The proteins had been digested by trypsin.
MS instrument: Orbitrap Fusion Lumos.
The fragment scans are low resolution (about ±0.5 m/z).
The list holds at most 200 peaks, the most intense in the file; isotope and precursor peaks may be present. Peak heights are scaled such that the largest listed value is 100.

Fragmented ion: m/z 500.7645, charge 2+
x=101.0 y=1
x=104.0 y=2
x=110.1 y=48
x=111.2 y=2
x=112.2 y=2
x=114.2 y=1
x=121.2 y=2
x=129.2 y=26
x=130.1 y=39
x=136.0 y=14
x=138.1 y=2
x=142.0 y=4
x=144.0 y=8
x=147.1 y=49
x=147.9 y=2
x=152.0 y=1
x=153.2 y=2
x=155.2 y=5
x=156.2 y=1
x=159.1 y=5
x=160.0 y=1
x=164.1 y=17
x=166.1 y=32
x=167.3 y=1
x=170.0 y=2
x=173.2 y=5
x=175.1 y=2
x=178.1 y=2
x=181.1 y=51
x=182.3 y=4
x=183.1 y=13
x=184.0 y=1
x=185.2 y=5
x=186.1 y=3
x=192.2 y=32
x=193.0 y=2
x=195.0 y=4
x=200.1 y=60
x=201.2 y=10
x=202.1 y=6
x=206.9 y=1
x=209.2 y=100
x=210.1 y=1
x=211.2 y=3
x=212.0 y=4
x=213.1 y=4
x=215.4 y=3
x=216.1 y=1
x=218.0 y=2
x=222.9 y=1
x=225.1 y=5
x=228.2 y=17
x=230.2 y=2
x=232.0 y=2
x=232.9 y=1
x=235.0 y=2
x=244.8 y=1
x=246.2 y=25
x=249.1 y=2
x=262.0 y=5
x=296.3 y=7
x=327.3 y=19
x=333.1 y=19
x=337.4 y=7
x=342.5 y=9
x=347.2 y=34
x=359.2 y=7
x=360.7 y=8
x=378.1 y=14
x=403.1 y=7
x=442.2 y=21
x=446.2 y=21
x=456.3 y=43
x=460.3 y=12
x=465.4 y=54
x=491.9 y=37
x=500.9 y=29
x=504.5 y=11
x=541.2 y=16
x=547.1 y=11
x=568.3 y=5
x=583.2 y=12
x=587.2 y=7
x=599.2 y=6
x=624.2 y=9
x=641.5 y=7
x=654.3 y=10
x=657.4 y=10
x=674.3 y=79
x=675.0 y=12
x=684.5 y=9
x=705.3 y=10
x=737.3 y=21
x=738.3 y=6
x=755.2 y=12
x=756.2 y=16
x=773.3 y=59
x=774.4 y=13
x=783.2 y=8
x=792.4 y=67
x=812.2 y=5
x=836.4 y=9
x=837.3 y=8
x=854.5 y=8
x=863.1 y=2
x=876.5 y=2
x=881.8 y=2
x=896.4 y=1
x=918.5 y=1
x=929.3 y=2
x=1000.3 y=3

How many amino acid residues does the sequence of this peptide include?
Peptide length = 9 residues.

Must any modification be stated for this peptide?
Modifications to report: none.

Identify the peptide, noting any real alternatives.
AHSNMLTVK
Confidence in the match: high, 99%
Other candidates: none

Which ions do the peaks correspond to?
b2 (209.2) | y7 (792.4) | y8^2 (465.4) | a2 (181.1) | y1 (147.1) | immonium H (110.1) | y1-17 (130.1) | prec-18^2 (491.9) | y3 (347.2) | y1-18 (129.2) | y2 (246.2) | b7-18 (737.3) | y2-18 (228.2) | b5 (541.2) | b7^2 (378.1) | b7 (755.2) | y4 (460.3) | b6 (654.3) | y6 (705.3) | b8-18 (836.4) | b8 (854.5) | immonium M (104.0)

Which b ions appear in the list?
b2, b5, b6, b7 and b8.